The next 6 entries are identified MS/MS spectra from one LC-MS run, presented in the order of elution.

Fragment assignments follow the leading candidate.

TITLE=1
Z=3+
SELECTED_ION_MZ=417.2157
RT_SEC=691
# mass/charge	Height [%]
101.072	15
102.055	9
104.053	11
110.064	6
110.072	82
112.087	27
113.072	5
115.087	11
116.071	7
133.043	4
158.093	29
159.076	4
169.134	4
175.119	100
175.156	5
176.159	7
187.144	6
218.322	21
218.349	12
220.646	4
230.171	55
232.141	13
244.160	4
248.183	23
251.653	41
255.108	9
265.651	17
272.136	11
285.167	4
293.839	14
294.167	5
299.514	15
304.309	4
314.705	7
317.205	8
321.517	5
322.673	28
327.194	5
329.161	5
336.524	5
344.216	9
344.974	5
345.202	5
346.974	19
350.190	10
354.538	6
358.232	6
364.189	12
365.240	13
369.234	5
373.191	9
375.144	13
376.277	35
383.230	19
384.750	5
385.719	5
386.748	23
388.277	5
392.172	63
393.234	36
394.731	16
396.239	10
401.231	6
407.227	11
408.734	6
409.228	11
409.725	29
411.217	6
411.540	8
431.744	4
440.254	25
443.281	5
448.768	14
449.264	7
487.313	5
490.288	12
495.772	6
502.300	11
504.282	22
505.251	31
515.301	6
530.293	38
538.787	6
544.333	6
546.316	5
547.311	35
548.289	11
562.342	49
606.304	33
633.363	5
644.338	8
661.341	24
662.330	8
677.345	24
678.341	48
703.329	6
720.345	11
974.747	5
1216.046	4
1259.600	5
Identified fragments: 175.119: y1, 232.141: y2, 392.172: y3, 505.251: y4, 606.304: y5, 720.345: y6, 393.234: b1, 530.293: b2, 265.651: b2^2, 644.338: b3, 322.673: b3^2, 158.093: y1-NH3, 375.144: y3-NH3, 364.189: b4-H2O^2, 365.240: a1, 502.300: a2, 411.217: precursor-H2O^3, 411.540: precursor-NH3^3, 110.072: imm. H, 112.087: imm. R-NH3, 133.043: imm. C(cam), 230.171: tag ion
Top hit: [TMT6plex]-YHNTIC[Carbamidomethyl]GR (prob. 99%)
Modified residues: a TMT 6/10/11-plex tag on the N-terminus and carbamidomethylation on C6
Calculated mass: 1248.6236 Da
Precursor error: +1.3 ppm
Bond coverage: 7 of 7

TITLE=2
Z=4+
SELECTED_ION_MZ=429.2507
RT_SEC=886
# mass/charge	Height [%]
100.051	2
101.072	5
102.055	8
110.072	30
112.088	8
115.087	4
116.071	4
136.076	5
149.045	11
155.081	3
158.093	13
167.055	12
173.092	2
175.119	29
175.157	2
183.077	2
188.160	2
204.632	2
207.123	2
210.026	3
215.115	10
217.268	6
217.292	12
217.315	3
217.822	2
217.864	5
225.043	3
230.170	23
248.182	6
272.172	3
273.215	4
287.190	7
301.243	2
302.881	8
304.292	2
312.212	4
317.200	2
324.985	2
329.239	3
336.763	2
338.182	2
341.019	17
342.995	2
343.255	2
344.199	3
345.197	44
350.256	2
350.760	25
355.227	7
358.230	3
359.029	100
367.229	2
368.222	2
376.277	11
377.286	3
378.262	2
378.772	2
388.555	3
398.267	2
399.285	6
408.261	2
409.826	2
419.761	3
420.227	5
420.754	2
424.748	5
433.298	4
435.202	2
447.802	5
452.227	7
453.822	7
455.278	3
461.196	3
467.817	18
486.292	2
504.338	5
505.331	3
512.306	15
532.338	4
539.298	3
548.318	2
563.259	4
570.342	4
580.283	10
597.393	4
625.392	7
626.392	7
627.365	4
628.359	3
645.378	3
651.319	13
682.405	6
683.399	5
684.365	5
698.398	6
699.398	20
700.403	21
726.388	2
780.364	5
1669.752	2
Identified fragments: 175.119: y1, 338.182: y2, 452.227: y3, 580.283: y4, 651.319: y5, 780.364: y6, 343.255: b1, 350.760: b2^2, 399.285: b3^2, 467.817: b4^2, 312.212: b4^3, 532.338: b5^2, 355.227: b5^3, 158.093: y1-NH3, 435.202: y3-NH3, 563.259: y4-NH3, 424.748: precursor-H2O^4, 101.072: imm. Q, 102.055: imm. E, 110.072: imm. H, 112.088: imm. R-NH3, 136.076: imm. Y, 230.170: tag ion
Top hit: [TMT6plex]-LK[TMT6plex]PHEAQNYR (prob. 99%)
Modified residues: a TMT 6/10/11-plex tag on the N-terminus and a TMT 6/10/11-plex tag on K2
Calculated mass: 1712.9728 Da
Precursor error: +0.5 ppm
Bond coverage: 9 of 9

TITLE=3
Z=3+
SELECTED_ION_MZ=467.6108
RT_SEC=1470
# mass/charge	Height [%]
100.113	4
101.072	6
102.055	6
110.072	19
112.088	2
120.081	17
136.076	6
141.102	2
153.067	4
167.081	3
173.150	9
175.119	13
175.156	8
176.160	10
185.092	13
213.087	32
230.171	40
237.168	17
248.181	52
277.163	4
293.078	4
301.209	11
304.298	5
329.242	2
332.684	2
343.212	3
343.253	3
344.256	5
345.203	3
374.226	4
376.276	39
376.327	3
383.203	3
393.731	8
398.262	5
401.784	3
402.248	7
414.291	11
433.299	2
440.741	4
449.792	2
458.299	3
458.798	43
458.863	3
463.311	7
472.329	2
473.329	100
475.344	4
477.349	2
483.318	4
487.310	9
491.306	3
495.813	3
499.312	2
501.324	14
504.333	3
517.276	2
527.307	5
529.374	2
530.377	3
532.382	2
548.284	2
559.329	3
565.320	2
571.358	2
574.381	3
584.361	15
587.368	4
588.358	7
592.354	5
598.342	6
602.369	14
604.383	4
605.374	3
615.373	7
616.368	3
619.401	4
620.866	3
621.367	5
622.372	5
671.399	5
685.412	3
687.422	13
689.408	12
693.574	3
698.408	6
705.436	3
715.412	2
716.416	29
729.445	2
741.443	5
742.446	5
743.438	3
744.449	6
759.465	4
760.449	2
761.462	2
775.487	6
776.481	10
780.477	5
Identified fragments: 376.276: y1, 473.329: y2, 237.168: y2^2, 588.358: y3, 685.412: y4, 343.212: y4^2, 301.209: b1, 414.291: b2, 501.324: b3, 602.369: b4, 716.416: b5, 483.318: b3-H2O, 584.361: b4-H2O, 698.408: b5-H2O, 574.381: a4, 230.171: tag ion
Top hit: [TMT6plex]-ALSTNPDPK[TMT6plex] (prob. 99%)
Modified residues: a TMT 6/10/11-plex tag on the N-terminus and a TMT 6/10/11-plex tag on K9
Calculated mass: 1399.8077 Da
Precursor error: +2.1 ppm
Bond coverage: 8 of 8

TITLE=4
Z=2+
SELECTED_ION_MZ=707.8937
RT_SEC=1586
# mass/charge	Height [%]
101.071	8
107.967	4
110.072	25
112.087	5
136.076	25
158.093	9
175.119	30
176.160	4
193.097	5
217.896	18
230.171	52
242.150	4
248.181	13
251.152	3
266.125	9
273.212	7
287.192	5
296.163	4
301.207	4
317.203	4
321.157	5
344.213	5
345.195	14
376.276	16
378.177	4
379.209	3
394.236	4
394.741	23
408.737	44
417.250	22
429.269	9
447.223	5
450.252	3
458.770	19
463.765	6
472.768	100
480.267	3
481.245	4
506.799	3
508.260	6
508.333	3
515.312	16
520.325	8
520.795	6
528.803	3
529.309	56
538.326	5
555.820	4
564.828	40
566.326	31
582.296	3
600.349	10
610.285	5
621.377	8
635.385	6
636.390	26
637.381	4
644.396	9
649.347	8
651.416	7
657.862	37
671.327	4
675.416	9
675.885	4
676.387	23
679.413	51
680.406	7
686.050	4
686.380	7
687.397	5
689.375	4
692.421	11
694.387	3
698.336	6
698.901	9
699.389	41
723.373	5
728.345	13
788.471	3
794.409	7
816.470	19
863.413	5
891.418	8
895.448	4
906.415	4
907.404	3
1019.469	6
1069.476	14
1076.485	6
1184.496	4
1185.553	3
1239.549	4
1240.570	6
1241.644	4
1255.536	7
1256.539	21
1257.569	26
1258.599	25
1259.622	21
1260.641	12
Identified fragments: 376.276: y1, 520.325: y3, 621.377: y4, 692.421: y5, 287.192: b1, 447.223: b2, 610.285: b3, 723.373: b4, 794.409: b5, 895.448: b6, 788.471: y6-NH3, 394.741: y6-NH3^2, 582.296: a3, 699.389: precursor-NH3^2, 136.076: imm. Y, 230.171: tag ion
Top hit: [TMT6plex]-GC[Carbamidomethyl]YLATGSK[TMT6plex] (prob. 90%)
Modified residues: a TMT 6/10/11-plex tag on the N-terminus, carbamidomethylation on C2 and a TMT 6/10/11-plex tag on K9
Calculated mass: 1413.7692 Da
Precursor error: +2.6 ppm
Bond coverage: 7 of 8

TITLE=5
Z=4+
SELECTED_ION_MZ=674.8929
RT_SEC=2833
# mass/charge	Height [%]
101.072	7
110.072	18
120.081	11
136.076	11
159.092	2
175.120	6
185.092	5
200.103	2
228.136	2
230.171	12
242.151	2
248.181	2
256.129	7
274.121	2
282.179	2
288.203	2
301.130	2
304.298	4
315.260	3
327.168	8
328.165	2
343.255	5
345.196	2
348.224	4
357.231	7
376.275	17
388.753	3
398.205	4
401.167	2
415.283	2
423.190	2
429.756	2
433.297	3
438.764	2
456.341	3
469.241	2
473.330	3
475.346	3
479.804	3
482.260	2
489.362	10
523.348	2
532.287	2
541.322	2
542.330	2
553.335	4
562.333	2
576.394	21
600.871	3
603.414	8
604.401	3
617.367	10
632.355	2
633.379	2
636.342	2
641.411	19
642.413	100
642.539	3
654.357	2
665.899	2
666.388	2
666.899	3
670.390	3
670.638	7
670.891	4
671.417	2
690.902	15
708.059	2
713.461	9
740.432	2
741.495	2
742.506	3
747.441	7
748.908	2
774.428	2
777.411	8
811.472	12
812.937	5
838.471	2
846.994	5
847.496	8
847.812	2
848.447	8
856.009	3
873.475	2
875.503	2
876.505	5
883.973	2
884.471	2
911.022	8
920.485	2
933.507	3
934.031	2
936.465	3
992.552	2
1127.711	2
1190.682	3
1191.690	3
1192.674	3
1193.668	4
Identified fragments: 376.275: y1, 489.362: y2, 576.394: y3, 713.461: y4, 357.231: y4^2, 876.505: y5, 438.764: y5^2, 343.255: b1, 415.283: b3^2, 479.804: b4^2, 553.335: b5^2, 617.367: b6^2, 690.902: b7^2, 747.441: b8^2, 811.472: b9^2, 846.994: b10^2, 911.022: b11^2, 992.552: b12^2, 774.428: b15^3, 348.224: y4-H2O^2, 429.756: y5-H2O^2, 838.471: b10-NH3^2, 315.260: a1, 670.390: precursor-H2O^4, 670.638: precursor-NH3^4, 328.165: internal-QAQ, 101.072: imm. Q, 110.072: imm. H, 120.081: imm. F, 136.076: imm. Y, 230.171: tag ion, 670.891: precursor-NH3^4 13C, 847.496: b10^2 13C
Top hit: [TMT6plex]-IK[TMT6plex]EEFQFLQAQYHSLK[TMT6plex] (prob. 99%)
Modified residues: a TMT 6/10/11-plex tag on the N-terminus, a TMT 6/10/11-plex tag on K2 and a TMT 6/10/11-plex tag on K16
Calculated mass: 2695.5306 Da
Precursor error: +4.4 ppm
Bond coverage: 14 of 15

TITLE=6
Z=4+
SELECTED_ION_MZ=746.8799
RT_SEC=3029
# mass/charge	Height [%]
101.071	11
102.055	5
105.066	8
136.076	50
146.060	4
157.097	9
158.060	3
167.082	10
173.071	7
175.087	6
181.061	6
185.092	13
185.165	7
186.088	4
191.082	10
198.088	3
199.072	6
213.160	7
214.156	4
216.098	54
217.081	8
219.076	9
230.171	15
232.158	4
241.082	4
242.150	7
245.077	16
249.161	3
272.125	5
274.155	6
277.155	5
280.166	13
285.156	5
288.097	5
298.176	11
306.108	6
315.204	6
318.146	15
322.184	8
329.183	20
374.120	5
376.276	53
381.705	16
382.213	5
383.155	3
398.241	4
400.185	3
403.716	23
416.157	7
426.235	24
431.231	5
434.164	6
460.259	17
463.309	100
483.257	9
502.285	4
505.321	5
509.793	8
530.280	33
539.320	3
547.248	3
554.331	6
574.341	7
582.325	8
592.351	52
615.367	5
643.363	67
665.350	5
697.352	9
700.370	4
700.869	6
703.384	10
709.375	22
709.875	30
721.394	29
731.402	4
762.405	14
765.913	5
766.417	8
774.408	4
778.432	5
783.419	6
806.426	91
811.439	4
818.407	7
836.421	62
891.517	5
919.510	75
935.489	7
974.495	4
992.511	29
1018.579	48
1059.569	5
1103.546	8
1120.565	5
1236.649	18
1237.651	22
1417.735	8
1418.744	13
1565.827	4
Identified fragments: 376.276: y1, 505.321: y2, 665.350: y3, 762.405: y4, 381.705: y4^2, 731.402: b4, 1059.569: b8, 1418.744: b11, 102.055: imm. E, 136.076: imm. Y, 230.171: tag ion
Top hit: [TMT6plex]-VLEC[Carbamidomethyl]LASGIVM[Oxidation]PDGSGIYDPC[Carbamidomethyl]EK[TMT6plex] (prob. 90%)
Modified residues: a TMT 6/10/11-plex tag on the N-terminus, carbamidomethylation on C4, oxidation on M11, carbamidomethylation on C21 and a TMT 6/10/11-plex tag on K23
Calculated mass: 2983.4747 Da
Precursor error: +5.3 ppm
Bond coverage: 7 of 22

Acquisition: The analysed material came from Rattus norvegicus. Experimental condition: material: adenohypophysis; multiplexed conditions: negative control and GnRH (gonadorelin) treated. Protein digestion was performed with trypsin. For these measurements the instrument was Q Exactive HF and fragmentation was done by HCD.